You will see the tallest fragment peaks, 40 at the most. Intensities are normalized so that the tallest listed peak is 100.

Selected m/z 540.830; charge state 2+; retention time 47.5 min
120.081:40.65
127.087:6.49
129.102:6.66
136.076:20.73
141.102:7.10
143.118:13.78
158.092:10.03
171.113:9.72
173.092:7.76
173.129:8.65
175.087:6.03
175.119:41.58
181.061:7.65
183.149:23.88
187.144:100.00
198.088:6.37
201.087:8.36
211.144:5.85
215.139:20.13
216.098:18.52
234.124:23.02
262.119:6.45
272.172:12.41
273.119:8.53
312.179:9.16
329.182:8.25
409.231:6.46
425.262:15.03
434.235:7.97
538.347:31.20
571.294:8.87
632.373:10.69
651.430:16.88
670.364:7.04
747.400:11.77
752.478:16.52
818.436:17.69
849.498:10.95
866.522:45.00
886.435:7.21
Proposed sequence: TLNTILLHR (0.99)
Cleavages seen: 7 of 8 | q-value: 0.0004 | Protein's organism: Salpingoeca rosetta | Order not shown by the fragments: T1-L2
Ion assignments:
y1 +R: 175.119
y2 +H: 312.179
y3 +L: 425.262
y4 +L: 538.347
y5 +I: 651.430
y6 +T: 752.478
y7 +N: 866.522
b2 +TL: 215.139
b3 +N: 329.182
y1-NH3: 158.092
y7-NH3: 849.498
a2: 187.144
Probably co-isolated: SQGLAEFTDVHTASR/3 at m/z 540.27, with b2 216.098, b3 273.119, y4 434.235, y5 571.294, y6 670.364, y8 886.435

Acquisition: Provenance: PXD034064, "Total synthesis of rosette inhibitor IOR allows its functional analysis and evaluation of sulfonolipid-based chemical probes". The digest was prepared with trypsin.